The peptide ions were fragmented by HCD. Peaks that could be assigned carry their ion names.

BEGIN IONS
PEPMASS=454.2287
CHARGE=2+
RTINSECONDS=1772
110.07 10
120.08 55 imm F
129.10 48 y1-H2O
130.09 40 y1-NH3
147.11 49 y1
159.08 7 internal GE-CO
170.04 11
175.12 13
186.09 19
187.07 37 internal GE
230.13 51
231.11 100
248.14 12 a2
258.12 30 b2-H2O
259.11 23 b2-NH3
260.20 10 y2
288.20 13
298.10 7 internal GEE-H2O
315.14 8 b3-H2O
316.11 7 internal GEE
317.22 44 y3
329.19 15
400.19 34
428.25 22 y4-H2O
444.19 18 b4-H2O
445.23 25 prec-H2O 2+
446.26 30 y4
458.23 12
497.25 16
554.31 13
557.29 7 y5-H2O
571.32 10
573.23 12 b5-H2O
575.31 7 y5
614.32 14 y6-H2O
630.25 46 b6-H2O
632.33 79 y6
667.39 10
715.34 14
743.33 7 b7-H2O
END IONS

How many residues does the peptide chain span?
The peptide has 8 residues.

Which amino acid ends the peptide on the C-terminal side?
It is lysine (K).

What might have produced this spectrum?
QFGEEGLK, probability 0.99

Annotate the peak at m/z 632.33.
m/z 632.33 corresponds to y6, i.e. the last 6 residues (GEEGLK), charge 1+.